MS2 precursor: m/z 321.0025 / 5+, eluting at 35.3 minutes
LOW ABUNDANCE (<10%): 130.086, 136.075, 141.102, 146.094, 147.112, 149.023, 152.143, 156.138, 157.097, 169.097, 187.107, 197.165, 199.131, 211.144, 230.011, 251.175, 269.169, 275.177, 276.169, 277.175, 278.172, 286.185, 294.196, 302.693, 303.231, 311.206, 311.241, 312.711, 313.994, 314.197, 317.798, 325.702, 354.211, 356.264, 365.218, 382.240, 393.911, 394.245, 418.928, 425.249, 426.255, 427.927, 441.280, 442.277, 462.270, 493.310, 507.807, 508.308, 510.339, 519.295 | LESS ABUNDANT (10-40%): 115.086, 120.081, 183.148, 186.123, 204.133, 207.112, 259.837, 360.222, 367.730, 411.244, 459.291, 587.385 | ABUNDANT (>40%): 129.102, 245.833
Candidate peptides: {"KKNAKPLSFKVGVGK": "confident"}
Calculated mass: 1599.9824 Da; Error: -3.9 ppm; Intensity explained: 58%; Species: Homo sapiens; Measured neutral mass: 1599.976 Da
Peak annotations:
120.081	immonium F
129.102	b2²⁺
130.086	y1-NH3
147.112	y1
157.097	internal-VG
183.148	internal-PL-CO
186.123	b3²⁺
187.107	y2-NH3
204.133	y2
211.144	internal-PL
276.169	internal-FK
277.175	b5-NH3²⁺
294.196	y6²⁺
325.702	b6-NH3²⁺
354.211	b3-NH3
360.222	y4
367.730	y7²⁺
382.240	b7-NH3²⁺
411.244	y8²⁺
425.249	b4-NH3
442.277	b4
459.291	y5
462.270	internal-SFKV
507.807	b9²⁺
508.308	b9²⁺ isotope
587.385	y6

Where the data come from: This sample is of Homo sapiens origin. The proteins underwent trypsin digestion. Fragmentation used: HCD.